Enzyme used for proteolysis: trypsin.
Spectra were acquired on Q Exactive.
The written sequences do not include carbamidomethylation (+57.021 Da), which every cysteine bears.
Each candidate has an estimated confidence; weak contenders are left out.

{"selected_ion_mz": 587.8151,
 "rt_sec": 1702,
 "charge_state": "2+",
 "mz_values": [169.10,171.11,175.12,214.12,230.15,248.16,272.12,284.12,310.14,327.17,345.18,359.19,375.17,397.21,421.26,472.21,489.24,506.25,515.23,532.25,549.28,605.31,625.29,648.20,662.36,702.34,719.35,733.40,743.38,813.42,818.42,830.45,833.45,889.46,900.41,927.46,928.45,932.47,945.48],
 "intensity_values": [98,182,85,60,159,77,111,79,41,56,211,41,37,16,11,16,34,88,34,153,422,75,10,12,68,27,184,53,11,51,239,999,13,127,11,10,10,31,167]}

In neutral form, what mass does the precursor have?
M = (m/z − 1.00728) × 2 = 1173.616 Da.

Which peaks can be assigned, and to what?
  175.12 y1
  549.28 y4
  662.36 y5
  733.40 y6
  830.45 y7
  945.48 y8
  230.15 b2
  345.18 b3
  532.25 y4-NH3
  813.42 y7-NH3
  928.45 y8-NH3
  327.17 b3-H2O
  169.10 PA internal
  284.12 DPA internal
  375.17 PYN internal

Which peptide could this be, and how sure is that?
* TKDPAIPYNR	99%